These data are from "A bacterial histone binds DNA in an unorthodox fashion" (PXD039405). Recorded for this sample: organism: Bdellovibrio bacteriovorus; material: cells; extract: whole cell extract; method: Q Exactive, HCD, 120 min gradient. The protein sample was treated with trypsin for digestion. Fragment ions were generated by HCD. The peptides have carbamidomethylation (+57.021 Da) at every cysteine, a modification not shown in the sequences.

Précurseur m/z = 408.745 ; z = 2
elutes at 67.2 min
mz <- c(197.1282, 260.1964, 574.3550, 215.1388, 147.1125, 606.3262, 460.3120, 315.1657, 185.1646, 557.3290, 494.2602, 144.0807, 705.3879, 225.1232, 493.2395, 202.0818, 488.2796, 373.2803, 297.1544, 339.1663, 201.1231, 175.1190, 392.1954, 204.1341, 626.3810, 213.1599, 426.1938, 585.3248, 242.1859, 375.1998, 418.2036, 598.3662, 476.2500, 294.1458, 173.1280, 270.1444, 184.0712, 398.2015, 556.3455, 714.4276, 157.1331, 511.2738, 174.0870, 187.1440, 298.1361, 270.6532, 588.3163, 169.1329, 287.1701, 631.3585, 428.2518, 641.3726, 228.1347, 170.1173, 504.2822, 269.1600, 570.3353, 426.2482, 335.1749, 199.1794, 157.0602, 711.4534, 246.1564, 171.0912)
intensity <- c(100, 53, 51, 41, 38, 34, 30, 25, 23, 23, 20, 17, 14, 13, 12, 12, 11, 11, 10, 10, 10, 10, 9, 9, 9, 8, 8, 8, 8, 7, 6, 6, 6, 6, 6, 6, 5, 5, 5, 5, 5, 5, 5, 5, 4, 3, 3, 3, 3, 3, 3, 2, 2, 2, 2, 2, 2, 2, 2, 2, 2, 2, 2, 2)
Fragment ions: 147.1125 [y1], 260.1964 [y2], 373.2803 [y3], 460.3120 [y4], 574.3550 [y5], 242.1859 [y2-H2O], 556.3455 [y5-H2O], 557.3290 [y5-NH3], 225.1232 [b2-H2O], 339.1663 [b3-H2O], 426.1938 [b4-H2O], 215.1388 [a2], 297.1544 [INS-H2O internal], 315.1657 [INS internal], 428.2518 [INSI internal]
Sequences that fit:
- EINSILK, 95%
Share of listed intensity explained: 43%